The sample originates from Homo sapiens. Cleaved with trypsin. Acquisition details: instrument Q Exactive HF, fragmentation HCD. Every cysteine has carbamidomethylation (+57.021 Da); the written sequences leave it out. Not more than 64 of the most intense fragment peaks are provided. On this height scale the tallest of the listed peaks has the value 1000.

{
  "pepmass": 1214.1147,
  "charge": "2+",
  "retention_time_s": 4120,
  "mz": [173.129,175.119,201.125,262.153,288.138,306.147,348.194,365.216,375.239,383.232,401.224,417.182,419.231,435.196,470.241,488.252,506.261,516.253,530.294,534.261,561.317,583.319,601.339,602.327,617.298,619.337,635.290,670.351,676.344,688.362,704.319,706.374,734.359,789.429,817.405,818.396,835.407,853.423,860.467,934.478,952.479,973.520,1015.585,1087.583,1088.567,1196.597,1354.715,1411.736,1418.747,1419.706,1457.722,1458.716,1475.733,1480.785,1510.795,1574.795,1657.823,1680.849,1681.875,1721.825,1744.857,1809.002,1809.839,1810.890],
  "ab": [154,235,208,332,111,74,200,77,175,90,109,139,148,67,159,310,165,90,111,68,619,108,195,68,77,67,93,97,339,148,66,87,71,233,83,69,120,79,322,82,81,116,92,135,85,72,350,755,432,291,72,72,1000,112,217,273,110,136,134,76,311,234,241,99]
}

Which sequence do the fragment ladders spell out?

Since the precursor at m/z 1214.1147 has charge 2+, its neutral mass is 2426.215 Da.

Take water plus a proton (19.018) as the start and read the y series from the C-terminus:
y1 175.119: +156.101 = R
y2 262.153: +87.034 = S
y3 375.239: +113.086 = L/I
y4 561.317: +186.078 = W
y5 676.344: +115.027 = D
y6 789.429: +113.085 = L/I
y7 860.467: +71.038 = A
y9 1087.583: +227.116 = perhaps L/I + N, or Q + V (order unknown)
y 1475.733: +388.150 = a gap, not read here
y 1574.795: +99.062 = V
y 1721.825: +147.030 = M(+15.99)
Last y ion to whole peptide (MH+): 705.40 = a gap, not read here

b series, read from the N-terminus, beginning at a proton (1.007):
b2 201.125: +200.118 = perhaps L/I + S, or T + V (order unknown)
b3 348.194: +147.069 = F
b4 419.231: +71.037 = A
b5 506.261: +87.030 = S
b6 619.337: +113.076 = L/I
b7 706.374: +87.037 = S
b8 853.423: +147.049 = M(+15.99)
b9 952.479: +99.056 = V

Putting the steps together: {200.118}FASLSM[+15.9949]V{388.150}{227.116}ALDWLSR. This is not a full sequence. L stands for leucine or isoleucine, which have the same mass.

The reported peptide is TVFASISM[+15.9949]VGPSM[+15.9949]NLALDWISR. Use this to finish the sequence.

- TV: calculated 200.116, observed 200.118
- GPSM[+15.9949]: calculated 388.142, observed 388.150
- NL: calculated 227.127, observed 227.116
Total: 2426.197 Da calculated, 2426.215 Da from the precursor.

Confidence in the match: 0.99
Peak labels:
a2: 173.129
y1: 175.119
b2: 201.125
y2: 262.153
int(FAS-H2O): 288.138
int(FAS): 306.147
b3: 348.194
y3: 375.239
b4-H2O: 401.224
b4: 419.231
int(SISM[+15.9949]): 435.196
b5-H2O: 488.252
b5: 506.261
y4: 561.317
b6-H2O: 601.339
b6: 619.337
y5: 676.344
b7-H2O: 688.362
b7: 706.374
y6: 789.429
b8-H2O: 835.407
b8: 853.423
y7: 860.467
b9-H2O: 934.478
b9: 952.479
y9: 1087.583
y12-CH4SO: 1354.715
y13-CH4SO: 1411.736
y13-H2O: 1457.722
y13-NH3: 1458.716
y13: 1475.733
y14: 1574.795
y15: 1721.825